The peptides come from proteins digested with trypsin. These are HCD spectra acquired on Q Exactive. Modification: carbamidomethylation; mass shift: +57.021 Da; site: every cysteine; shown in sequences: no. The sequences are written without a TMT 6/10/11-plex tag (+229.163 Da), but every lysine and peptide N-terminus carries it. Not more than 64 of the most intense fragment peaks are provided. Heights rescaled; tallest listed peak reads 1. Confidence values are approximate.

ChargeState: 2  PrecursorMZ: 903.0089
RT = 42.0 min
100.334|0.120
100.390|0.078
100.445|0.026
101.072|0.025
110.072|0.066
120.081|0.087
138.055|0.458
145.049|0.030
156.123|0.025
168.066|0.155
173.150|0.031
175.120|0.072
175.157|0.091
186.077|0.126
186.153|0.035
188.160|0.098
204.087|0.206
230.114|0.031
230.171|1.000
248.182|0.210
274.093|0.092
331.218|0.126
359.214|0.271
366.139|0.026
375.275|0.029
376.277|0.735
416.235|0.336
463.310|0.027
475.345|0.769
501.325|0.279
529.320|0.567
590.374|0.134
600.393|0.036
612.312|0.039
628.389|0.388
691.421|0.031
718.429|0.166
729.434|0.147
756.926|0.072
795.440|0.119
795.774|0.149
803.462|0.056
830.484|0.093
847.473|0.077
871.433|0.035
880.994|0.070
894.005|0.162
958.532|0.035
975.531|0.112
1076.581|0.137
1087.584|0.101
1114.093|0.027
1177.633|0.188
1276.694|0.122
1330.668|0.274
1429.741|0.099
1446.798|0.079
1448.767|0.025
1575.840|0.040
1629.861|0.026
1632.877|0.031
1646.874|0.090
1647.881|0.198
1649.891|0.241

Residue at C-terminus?
Lysine (K)

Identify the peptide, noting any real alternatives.
EGIVTTQEQDVK
Match confidence: 0.99

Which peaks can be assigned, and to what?
101.072: immonium Q
230.114: TQ internal
230.171: intact tag
331.218: a1
359.214: b1
376.277: y1
416.235: b2
475.345: y2
501.325: a3
529.320: b3
590.374: y3
600.393: a4
628.389: b4
718.429: y4
729.434: b5
830.484: b6
847.473: y5
894.005: p-H2O^2
975.531: y6
1076.581: y7
1087.584: b8
1177.633: y8
1276.694: y9
1330.668: b10
1429.741: b11
1446.798: y11

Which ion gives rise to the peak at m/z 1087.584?
The ion at m/z 1087.584 is b8, corresponding to the first 8 residues (EGIVTTQE), charge 1+.